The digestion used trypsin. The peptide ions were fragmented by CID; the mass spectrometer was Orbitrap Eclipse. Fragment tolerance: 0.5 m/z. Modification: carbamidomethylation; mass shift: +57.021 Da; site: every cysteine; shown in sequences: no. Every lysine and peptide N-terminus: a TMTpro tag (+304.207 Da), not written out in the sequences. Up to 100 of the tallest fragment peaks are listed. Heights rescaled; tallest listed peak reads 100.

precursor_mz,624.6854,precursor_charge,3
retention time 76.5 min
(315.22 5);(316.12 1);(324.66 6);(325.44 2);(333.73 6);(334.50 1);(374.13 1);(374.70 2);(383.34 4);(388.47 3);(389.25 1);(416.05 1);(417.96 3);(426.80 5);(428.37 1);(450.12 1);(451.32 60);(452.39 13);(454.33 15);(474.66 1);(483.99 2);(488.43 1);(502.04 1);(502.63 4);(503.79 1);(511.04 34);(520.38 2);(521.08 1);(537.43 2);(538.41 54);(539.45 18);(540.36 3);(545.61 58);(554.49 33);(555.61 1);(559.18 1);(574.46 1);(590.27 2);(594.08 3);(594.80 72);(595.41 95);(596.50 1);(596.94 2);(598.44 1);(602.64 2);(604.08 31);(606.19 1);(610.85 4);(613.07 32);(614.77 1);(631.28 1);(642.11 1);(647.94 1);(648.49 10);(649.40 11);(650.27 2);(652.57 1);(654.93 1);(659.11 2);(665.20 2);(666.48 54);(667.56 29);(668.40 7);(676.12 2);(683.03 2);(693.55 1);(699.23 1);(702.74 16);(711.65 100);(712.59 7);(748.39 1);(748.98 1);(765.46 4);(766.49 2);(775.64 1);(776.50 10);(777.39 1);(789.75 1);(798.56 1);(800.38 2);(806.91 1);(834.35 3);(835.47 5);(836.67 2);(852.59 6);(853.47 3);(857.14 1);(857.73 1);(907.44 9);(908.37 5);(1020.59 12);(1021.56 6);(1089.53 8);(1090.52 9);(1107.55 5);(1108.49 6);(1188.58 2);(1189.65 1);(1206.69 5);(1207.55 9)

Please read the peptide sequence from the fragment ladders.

Given a precursor m/z of 624.6854 and a charge of 3+, the neutral mass equals 1871.034 Da.

y series, read from the C-terminus, beginning at water plus a proton (19.018):
y1 451.32: +432.30 = K(+304.21)
y2 538.41: +87.09 = S
y3 666.48: +128.07 = Q
y4 765.46: +98.98 = V
y5 852.59: +87.13 = S
The last y ion falls 1019.45 short of MH+, which corresponds to an unassigned stretch

Here is the b series, read from the N-terminus and starting from a proton (1.007):
b 776.50: +775.49 = an unassigned stretch
b 907.44: +130.94 = M
b 1020.59: +113.15 = L/I
b 1107.55: +86.96 = S
b 1206.69: +99.14 = V
Step from the last b ion to MH+ less water: 647.34 = an unassigned stretch

Putting the steps together: {775.49}MLSVQSK. This is not a full sequence. I and L are not distinguished.

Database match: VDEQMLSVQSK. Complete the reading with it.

775.49 Da is (+304.21)-VDEQ, whose residues add up to 775.404.
The whole peptide comes to 1871.032 Da, against 1871.034 measured.

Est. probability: 0.99
Annotated peaks:
  333.73 y3++
  383.34 y4++
  426.80 y5++
  451.32 y1+
  452.39 y1+ isotope
  454.33 b5++
  511.04 b6++
  538.41 y2+
  539.45 y2+ isotope
  545.61 b7-H2O++
  554.49 b7++
  594.80 b8-H2O++
  604.08 b8++
  613.07 y8++
  648.49 b3+ or y3-H2O+
  649.40 y3-NH3+
  650.27 y3-NH3+ isotope
  666.48 y3+
  667.56 y3+ isotope
  711.65 b10++
  765.46 y4+
  766.49 y4+ isotope
  776.50 b4+
  777.39 b4+ isotope
  852.59 y5+
  853.47 y5+ isotope
  907.44 b5+
  908.37 b5+ isotope
  1020.59 b6+
  1021.56 b6+ isotope
  1107.55 b7+
  1206.69 b8+